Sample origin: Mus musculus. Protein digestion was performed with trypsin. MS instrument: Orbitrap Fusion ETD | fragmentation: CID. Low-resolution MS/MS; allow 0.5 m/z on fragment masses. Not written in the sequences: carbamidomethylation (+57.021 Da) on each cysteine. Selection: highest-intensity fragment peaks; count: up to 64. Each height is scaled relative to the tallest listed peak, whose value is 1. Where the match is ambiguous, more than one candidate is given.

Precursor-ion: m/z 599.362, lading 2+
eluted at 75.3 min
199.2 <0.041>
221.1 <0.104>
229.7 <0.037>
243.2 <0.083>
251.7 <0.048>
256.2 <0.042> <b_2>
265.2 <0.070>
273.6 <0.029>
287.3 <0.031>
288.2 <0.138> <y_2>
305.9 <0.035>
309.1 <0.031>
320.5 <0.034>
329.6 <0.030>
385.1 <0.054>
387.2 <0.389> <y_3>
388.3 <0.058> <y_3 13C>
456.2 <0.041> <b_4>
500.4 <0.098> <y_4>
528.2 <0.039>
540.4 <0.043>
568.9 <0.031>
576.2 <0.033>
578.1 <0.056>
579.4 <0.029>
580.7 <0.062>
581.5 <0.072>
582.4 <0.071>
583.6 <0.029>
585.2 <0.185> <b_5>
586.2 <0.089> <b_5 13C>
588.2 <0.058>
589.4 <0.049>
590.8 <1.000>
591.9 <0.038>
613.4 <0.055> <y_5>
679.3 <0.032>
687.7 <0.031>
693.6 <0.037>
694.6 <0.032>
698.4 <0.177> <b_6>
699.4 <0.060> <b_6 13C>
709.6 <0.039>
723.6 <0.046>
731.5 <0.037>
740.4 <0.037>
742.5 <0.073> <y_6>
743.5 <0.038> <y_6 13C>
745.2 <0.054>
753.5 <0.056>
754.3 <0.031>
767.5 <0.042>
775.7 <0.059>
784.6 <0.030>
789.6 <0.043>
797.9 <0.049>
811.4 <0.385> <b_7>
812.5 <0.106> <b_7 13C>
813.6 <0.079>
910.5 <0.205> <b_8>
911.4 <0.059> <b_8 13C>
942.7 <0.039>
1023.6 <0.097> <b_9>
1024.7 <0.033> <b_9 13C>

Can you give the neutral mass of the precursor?
1196.709 Da, which is the difference m/z − 1.00728 multiplied by 2.

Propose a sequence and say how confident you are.
[Carbamyl]-VLEAELLVLR
P(correct): 90%
Also possible: none close